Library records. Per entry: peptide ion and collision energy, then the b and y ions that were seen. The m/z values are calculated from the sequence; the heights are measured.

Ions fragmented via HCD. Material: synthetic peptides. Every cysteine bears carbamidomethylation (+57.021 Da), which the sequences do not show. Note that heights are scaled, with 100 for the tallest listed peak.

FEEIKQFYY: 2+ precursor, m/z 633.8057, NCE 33
182.081, 70.0 y(1)
277.118, 100.0 b(2)
345.145, 33.0 y(2)
406.161, 58.0 b(3)
519.245, 17.0 b(4)
620.271, 7.0 y(4)
647.340, 8.0 b(5)
748.366, 34.0 y(5)
775.398, 37.0 b(6)
861.451, 13.0 y(6)
922.467, 42.0 b(7)
990.493, 18.0 y(7)
1085.530, 7.0 b(8)
1119.536, 7.0 y(8)

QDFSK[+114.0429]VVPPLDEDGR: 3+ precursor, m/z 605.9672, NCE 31
232.140, 14.0 y(2)
244.093, 4.0 b(2)
347.167, 2.0 y(3)
391.161, 2.0 b(3)
401.190, 18.0 y(7)(2+)
410.203, 4.0 b(6)(2+)
449.717, 100.0 y(8)(2+)
459.738, 1.0 b(7)(2+)
476.210, 6.0 y(4)
478.193, 2.0 b(4)
499.251, 1.0 y(9)(2+)
591.237, 8.0 y(5)
704.321, 8.0 y(6)
720.331, 3.0 b(5)
801.374, 46.0 y(7)
819.400, 11.0 b(6)
898.427, 78.0 y(8)
918.468, 7.0 b(7)
997.495, 3.0 y(9)

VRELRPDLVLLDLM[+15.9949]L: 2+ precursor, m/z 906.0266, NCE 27
279.137, 4.0 y(2)
385.219, 4.0 b(3)
392.221, 2.0 y(3)
433.746, 5.0 b(7)(2+)
539.822, 3.0 b(9)(2+)
596.364, 5.0 b(10)(2+)
620.332, 1.0 y(5)
652.906, 7.0 b(11)(2+)
654.405, 3.0 b(5)
710.420, 100.0 b(12)(2+)
733.416, 2.0 y(6)
766.962, 7.0 b(13)(2+)
832.485, 2.0 y(7)
840.479, 7.0 b(14)(2+)
866.484, 13.0 b(7)
945.569, 4.0 y(8)
1426.834, 1.0 y(12)

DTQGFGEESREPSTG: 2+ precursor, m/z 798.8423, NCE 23
177.087, 13.0 y(2)
217.082, 12.0 b(2)
264.119, 4.0 y(3)
345.140, 13.0 b(3)
361.172, 78.0 y(4)
402.162, 46.0 b(4)
490.214, 14.0 y(5)
549.230, 34.0 b(5)
598.265, 3.0 y(11)(2+)
606.252, 8.0 b(6)
618.760, 8.0 b(11)(2+)
626.776, 5.0 y(12)(2+)
646.315, 18.0 y(6)
667.286, 9.0 b(12)(2+)
690.805, 51.0 y(13)(2+)
710.802, 17.0 b(13)(2+)
733.348, 36.0 y(7)
735.294, 12.0 b(7)
741.329, 6.0 y(14)(2+)
761.326, 18.0 b(14)(2+)
862.390, 33.0 y(8)
864.337, 8.0 b(8)
951.369, 3.0 b(9)
991.433, 16.0 y(9)
1048.454, 100.0 y(10)
1107.470, 15.0 b(10)
1195.523, 20.0 y(11)
1236.513, 45.0 b(11)
1252.544, 50.0 y(12)
1380.603, 1.0 y(13)
1420.598, 3.0 b(13)

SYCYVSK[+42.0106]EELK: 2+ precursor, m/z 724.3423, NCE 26
147.113, 7.0 y(1)
251.103, 23.0 b(2)
260.197, 8.0 y(2)
389.239, 6.0 y(3)
411.133, 41.0 b(3)
437.748, 1.0 y(7)(2+)
518.282, 11.0 y(4)
574.197, 11.0 b(4)
599.295, 51.0 y(9)(2+)
673.265, 5.0 b(5)
680.826, 3.0 y(10)(2+)
688.388, 16.0 y(5)
760.297, 1.0 b(6)
775.420, 100.0 y(6)
874.488, 72.0 y(7)
1037.551, 69.0 y(8)
1188.488, 1.0 b(9)
1197.582, 46.0 y(9)

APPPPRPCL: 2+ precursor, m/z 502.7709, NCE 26
132.102, 7.0 y(1)
169.097, 31.0 b(2)
266.150, 6.0 b(3)
370.200, 9.0 y(6)(2+)
418.726, 41.0 y(7)(2+)
437.224, 5.0 b(8)(2+)
467.252, 33.0 y(8)(2+)
642.339, 5.0 y(5)
739.392, 23.0 y(6)
836.445, 100.0 y(7)
873.440, 8.0 b(8)

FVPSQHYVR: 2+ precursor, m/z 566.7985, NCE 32
175.119, 5.0 y(1)
247.144, 6.0 b(2)
274.187, 2.0 y(2)
351.688, 1.0 y(5)(2+)
395.204, 8.0 y(6)(2+)
437.251, 5.0 y(3)
443.730, 100.0 y(7)(2+)
493.264, 3.0 y(8)(2+)
574.310, 11.0 y(4)
702.368, 7.0 y(5)
789.400, 14.0 y(6)
886.453, 68.0 y(7)

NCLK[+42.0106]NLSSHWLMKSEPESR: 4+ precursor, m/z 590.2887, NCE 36
175.119, 14.0 y(1)
244.627, 22.0 y(4)(2+)
262.151, 42.0 y(2)
275.081, 30.0 b(2)
388.165, 5.0 b(3)
391.194, 6.0 y(3)
416.712, 6.0 y(7)(2+)
482.232, 4.0 y(8)(2+)
488.246, 100.0 y(4)
558.270, 4.0 b(4)
617.289, 12.0 y(5)
631.814, 12.0 y(10)(2+)
695.358, 4.0 y(17)(3+)
700.343, 14.0 y(11)(2+)
704.321, 56.0 y(6)
743.859, 14.0 y(12)(2+)
787.375, 36.0 y(13)(2+)
832.416, 32.0 y(7)
843.917, 15.0 y(14)(2+)
900.939, 28.0 y(15)(2+)
963.456, 36.0 y(8)
985.991, 6.0 y(16)(2+)
1076.541, 35.0 y(9)
1262.620, 20.0 y(10)

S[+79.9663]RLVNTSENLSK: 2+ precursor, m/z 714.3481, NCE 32
147.113, 45.0 y(1)
234.145, 100.0 y(2)
324.107, 6.0 b(2)
347.229, 16.0 y(3)
461.272, 18.0 y(4)
536.259, 5.0 b(4)
630.849, 19.0 y(11)(2+)
650.302, 15.0 b(5)
677.346, 8.0 y(6)
892.437, 12.0 y(8)
967.424, 18.0 b(8)
991.505, 10.0 y(9)
1081.467, 24.0 b(9)
1104.589, 9.0 y(10)
1194.551, 7.0 b(10)